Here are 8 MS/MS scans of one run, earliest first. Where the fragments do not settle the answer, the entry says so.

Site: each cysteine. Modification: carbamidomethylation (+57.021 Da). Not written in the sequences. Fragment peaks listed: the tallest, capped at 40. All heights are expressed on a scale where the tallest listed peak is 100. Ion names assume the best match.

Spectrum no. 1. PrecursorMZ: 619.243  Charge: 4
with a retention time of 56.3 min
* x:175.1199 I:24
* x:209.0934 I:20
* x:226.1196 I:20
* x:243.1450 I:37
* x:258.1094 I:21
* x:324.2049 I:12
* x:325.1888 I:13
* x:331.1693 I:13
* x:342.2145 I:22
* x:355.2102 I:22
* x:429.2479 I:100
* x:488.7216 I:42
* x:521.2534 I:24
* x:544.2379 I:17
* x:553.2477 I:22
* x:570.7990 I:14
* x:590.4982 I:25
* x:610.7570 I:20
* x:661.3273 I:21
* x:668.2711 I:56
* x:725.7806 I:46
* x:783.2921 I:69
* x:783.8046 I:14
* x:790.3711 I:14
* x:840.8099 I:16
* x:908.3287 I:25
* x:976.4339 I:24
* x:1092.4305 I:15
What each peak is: y1 (175.12), b2-NH3 (226.12), b2 (243.15), b3-H2O (324.20), b3-NH3 (325.19), y5++ (331.17), b3 (342.21), b4 (429.25), y8++ (488.72), y9-H2O++ (544.24), y9++ (553.25), y10++ (610.76), y5 (661.33), y11++ (668.27), y12++ (725.78), y13++ (783.29), y6 (790.37), y14++ (840.81), y8 (976.43)
ID: NKVSPS[Phospho]TDDDDDEGEEEKNDR
Estimated probability: 0.75
Not ruled out: NKVSPST[Phospho]DDDDDEGEEEKNDR (0.15); NKVS[Phospho]PSTDDDDDEGEEEKNDR (0.05)
Positional isomers that this scan does not fully resolve.
Protein match: Ceramide synthase hyl-1 (hyl-1, G5ED45)
Protein positions: 337-357

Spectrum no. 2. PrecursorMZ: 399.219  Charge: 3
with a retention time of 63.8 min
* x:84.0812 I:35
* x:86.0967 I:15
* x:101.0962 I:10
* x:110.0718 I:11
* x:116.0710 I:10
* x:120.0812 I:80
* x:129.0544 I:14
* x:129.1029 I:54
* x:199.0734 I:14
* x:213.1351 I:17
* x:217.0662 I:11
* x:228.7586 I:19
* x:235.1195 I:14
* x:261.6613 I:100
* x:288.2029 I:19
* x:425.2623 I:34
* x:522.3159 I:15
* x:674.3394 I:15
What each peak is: imm(K-NH3) (84.08), imm(L/I) (86.10), imm(H) (110.07), y3++ (213.14), internal PH (235.12), y4++ (261.66), y2 (288.20), y3 (425.26), y4 (522.32), b6 (674.34)
ID: STEKLDPHLR
Estimated probability: 0.90
PTMs: none
Elemental formula: C51H86N16O17
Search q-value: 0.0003
Protein match: CTP synthase (ctps-1, A0A8S4QD99)
Protein positions: 242-251
Order not fixed by the main ion series: S1-D6, L9-R10

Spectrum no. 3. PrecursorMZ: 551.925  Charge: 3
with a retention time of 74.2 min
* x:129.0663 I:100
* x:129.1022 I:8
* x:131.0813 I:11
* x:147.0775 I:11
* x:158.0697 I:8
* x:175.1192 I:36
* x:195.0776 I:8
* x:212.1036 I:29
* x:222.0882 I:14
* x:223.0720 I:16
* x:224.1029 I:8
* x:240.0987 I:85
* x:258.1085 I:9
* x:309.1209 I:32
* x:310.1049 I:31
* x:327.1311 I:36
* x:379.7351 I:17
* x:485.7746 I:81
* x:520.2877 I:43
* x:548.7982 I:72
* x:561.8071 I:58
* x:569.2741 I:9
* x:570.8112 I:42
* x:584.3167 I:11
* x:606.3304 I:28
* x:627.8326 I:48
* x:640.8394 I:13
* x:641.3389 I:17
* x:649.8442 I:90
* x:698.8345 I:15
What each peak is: y1 (175.12), b2-H2O (240.10), b2 (258.11), b3-H2O (327.13), y6++ (379.74), y8++ (485.77), y9-H3PO4++ (520.29), y9++ (569.27), y10-H3PO4++ (570.81), y11-H3PO4++ (606.33), y12-H3PO4++ (649.84), y12++ (698.83)
ID: EQSATS[Phospho]PDRSLLNR
Estimated probability: 0.99
PTMs: phosphorylation on S6
Elemental formula: C63H109N22O28P
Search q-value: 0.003
Protein match: Lethal giant larvae homologue 2 domain-containing protein (tom-1, A0A0K3ATN9)
Protein positions: 966-979
Order not fixed by the main ion series: E1-Q2, S3-T5, P7-D8, R9-N13

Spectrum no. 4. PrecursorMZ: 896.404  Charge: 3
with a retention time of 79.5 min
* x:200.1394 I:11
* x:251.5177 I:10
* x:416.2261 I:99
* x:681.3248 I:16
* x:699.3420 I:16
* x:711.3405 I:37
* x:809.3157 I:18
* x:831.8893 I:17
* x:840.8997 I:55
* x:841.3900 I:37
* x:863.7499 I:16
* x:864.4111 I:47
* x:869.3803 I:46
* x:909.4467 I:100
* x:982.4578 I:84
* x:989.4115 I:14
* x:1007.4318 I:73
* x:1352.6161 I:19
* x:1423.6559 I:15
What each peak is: internal AK (200.14), y4 (416.23), y7-H3PO4 (711.34), y7 (809.32), b18-H2O++ (831.89), b18++ (840.90), a10 (841.39), precursor-H3PO4+++ (863.75), b10 (869.38), y9-H3PO4 (909.45), b11 (982.46), y9-H2O (989.41), y9 (1007.43), b15 (1352.62), b16 (1423.66)
ID: SSGGGDGTIHIPSADAKEPTPES[Phospho]PGSR
Estimated probability: 0.90
PTMs: phosphorylation on S23
Elemental formula: C107H172N33O46P
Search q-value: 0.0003
Protein match: Rootletin-like coiled-coil domain-containing protein (lfi-1, A0A5E4LWV7)
Protein positions: 117-143
Order not fixed by the main ion series: S1-H10, P12-D15, K17-E18, P19-T20, P21-S23, P24-R27

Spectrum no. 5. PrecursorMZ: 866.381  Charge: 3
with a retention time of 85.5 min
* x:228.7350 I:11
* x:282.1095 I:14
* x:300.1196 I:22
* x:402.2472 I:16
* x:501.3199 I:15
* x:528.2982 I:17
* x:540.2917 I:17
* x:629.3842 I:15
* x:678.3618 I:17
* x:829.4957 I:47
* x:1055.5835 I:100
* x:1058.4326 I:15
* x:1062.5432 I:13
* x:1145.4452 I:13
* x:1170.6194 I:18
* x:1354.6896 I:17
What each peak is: internal DSP-H2O (282.11), internal DSP (300.12), y3 (402.25), y4 (501.32), y9++ (528.30), b5-H3PO4 (540.29), y5 (629.38), y7 (829.50), y9 (1055.58), b9-H3PO4 (1058.43), b10-H3PO4 (1145.45), y10 (1170.62), y12 (1354.69)
ID: RSNS[Phospho]ICDQDSPSDPESLQVQVR
Estimated probability: 0.45
Not ruled out: RS[Phospho]NSICDQDSPSDPESLQVQVR (0.40)
Positional isomers that this scan does not fully resolve.
Protein match: Uncharacterized protein (CELE_K01F9.2, Q7YTL1)
Protein positions: 16-37

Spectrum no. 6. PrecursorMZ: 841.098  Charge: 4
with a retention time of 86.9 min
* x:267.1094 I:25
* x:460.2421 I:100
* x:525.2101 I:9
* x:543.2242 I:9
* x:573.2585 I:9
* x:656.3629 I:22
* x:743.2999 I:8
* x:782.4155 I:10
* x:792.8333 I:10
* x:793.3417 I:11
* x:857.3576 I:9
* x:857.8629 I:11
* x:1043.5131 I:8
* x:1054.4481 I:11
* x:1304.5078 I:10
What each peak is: b2 (267.11), y4 (460.24), b4-H2O (525.21), b4 (543.22), y6 (656.36), b12++ (743.30), b13++ (792.83), b13++ iso1 (793.34), b14++ (857.36), b14++ iso1 (857.86), y10 (1054.45)
ID: EHFEPEDDHSYVVESQEYSSSGS[Phospho]PVPSEK
Estimated probability: 0.75
Not ruled out: EHFEPEDDHSYVVESQEYSSS[Phospho]GSPVPSEK (0.05); EHFEPEDDHSYVVESQEYSS[Phospho]SGSPVPSEK (0.05)
Positional isomers that this scan does not fully resolve.
Protein match: AO13 ankyrin (unc-44, Q17343)
Protein positions: 4095-4123

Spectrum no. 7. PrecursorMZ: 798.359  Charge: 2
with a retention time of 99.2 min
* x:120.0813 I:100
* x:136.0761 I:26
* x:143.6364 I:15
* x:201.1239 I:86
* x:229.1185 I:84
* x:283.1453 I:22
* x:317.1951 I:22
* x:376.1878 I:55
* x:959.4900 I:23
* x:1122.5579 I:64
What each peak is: imm(F) (120.08), imm(Y) (136.08), a2 (201.12), b2 (229.12), y3 (317.20), b3 (376.19), y10-H3PO4 (959.49), y11-H3PO4 (1122.56)
ID: DIFYS[Phospho]GSTTNIAAR
Estimated probability: 0.50
Not ruled out: DIFYSGS[Phospho]TTNIAAR (0.20); DIFYSGST[Phospho]TNIAAR (0.10); DIFYSGSTT[Phospho]NIAAR (0.10)
Positional isomers that this scan does not fully resolve.
Protein match: Major facilitator superfamily (MFS) profile domain-containing protein (mct-3, Q93896)
Protein positions: 301-314

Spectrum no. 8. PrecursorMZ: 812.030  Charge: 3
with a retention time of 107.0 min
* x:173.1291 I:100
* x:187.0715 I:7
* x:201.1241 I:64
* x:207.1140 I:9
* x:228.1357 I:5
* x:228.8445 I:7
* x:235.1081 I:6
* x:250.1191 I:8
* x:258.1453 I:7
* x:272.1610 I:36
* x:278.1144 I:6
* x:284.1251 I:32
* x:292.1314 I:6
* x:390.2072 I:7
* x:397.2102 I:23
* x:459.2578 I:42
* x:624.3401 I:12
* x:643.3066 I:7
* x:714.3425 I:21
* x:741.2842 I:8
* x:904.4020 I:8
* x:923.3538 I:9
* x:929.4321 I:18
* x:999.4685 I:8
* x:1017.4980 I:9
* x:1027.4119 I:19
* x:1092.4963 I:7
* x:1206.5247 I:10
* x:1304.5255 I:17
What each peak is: a2 (173.13), internal GE (187.07), b2 (201.12), internal AY-CO (207.11), internal IN (228.14), internal AY (235.11), internal NY-CO (250.12), y2-NH3 (258.15), b3 (272.16), internal NY (278.11), internal GEP (284.13), internal AYG (292.13), internal PDAL (397.21), y4 (459.26), internal PDALIN (624.34), y6-H3PO4 (643.31), y7-H3PO4 (714.34), y6 (741.28), b9 (904.40), y8-NH3 (923.35), y9-H3PO4 (929.43), b10 (1017.50), y9 (1027.41), y10-H3PO4 (1092.50), y11 (1304.53)
ID: SIAYGEPDALINYSQADS[Phospho]PSQK
Estimated probability: 0.90
PTMs: phosphorylation on S18
Elemental formula: C102H157N26O41P
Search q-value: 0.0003
Protein match: AO13 ankyrin (unc-44, Q17343)
Protein positions: 1579-1600
Order not fixed by the main ion series: S1-I2, Y4-A9, N12-Y13, S14-A16, D17-S18, P19-K22

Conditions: The sample was obtained from Caenorhabditis elegans. Conditions of this sample: material: whole animals, neuronal proteins labelled by TurboID; genotype: pan-neuronal pkc-1(A160E) gain of function; pan-neuronal TurboID; time: young adult; extract: streptavidin-enriched proteins, phosphopeptides. Digestion enzyme: trypsin. Acquisition: HCD on Q Exactive HF.